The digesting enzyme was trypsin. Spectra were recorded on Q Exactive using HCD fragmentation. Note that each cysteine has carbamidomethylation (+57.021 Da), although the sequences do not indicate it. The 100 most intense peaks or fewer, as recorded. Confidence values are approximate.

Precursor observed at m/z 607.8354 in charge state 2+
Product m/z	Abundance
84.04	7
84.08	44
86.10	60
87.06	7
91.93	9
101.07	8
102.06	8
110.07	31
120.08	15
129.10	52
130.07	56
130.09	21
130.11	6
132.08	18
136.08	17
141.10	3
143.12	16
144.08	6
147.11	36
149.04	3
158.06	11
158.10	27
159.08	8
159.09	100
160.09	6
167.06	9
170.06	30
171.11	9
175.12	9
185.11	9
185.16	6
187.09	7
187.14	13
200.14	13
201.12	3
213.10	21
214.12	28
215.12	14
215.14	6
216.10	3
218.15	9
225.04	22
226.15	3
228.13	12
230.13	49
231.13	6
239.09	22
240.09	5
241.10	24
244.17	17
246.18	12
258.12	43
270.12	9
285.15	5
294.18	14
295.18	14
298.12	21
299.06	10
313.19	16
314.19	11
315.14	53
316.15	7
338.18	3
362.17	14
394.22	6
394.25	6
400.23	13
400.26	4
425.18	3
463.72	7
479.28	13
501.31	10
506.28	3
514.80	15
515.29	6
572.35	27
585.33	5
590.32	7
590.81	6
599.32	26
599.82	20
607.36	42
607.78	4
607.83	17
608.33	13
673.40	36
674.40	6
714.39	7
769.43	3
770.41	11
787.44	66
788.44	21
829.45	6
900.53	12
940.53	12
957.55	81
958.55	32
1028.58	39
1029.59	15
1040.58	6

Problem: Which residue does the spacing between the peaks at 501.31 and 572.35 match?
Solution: The gap amounts to 71.04; the matching residue is alanine (A) at residue mass 71.04.

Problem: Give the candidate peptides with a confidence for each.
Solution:
  WAGLNTATRPK | almost certain

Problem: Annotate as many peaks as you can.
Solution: y1 +K (147.11), y2 +P (244.17), y3 +R (400.26), y4 +T (501.31), y5 +A (572.35), y6 +T (673.40), y7 +N (787.44), y7(2+) (394.22), y8 +L (900.53), y9 +G (957.55), y9(2+) (479.28), y10 +A (1028.58), y10(2+) (514.80), b2 +WA (258.12), b3 +G (315.14), y1-H2O (129.10), y1-NH3 (130.09), y2-H2O (226.15), y7-H2O (769.43), y7-NH3 (770.41), y9-NH3 (940.53), y10-NH3(2+) (506.28), a2 (230.13), p-NH3(2+) (599.32), p(2+) (607.83), internal GL-CO (143.12), internal GL (171.11), internal LN-CO (200.14), internal NT (216.10), internal LN (228.13), internal GLN (285.15), K-NH3 immonium (84.08), L/I immonium (86.10), N immonium (87.06), W immonium (159.09), y1-H2O 13C (130.11), W immonium 13C (160.09), a2 13C (231.13), b3 13C (316.15), y10(2+) 13C (515.29), p-NH3(2+) 13C (599.82), p(2+) 13C (608.33), y6 13C (674.40), y7 13C (788.44), y9 13C (958.55), y10 13C (1029.59)

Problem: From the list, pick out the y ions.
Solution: y1, y2, y3, y4, y5, y6, y7, y8, y9 and y10.